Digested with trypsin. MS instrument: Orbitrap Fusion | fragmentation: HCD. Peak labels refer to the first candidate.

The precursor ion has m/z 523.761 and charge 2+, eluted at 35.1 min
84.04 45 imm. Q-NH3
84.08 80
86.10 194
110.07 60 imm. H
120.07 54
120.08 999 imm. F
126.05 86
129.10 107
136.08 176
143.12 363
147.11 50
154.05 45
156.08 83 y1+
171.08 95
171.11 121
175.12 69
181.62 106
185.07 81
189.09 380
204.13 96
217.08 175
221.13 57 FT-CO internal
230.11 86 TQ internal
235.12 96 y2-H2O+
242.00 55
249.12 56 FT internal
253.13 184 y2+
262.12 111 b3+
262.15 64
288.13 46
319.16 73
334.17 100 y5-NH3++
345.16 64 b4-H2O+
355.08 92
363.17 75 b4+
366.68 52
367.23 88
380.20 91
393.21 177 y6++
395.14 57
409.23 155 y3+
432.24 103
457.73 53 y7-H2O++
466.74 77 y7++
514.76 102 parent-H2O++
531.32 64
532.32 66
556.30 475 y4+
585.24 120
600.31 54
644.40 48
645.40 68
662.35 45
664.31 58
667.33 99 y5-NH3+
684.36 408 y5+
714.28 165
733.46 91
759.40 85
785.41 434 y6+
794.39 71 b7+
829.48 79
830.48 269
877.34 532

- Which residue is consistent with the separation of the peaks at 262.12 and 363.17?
  The interval measures 101.05 and matches threonine (T), residue mass 101.05.

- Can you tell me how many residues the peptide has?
  It contains 9 residues.

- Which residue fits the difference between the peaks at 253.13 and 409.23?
  The step is 156.10; arginine (R) has residue mass 156.10 and matches it.

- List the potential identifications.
  GGFTQFRPH (firm)

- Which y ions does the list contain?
  y1, y2, y3, y4, y5, y6 and y7.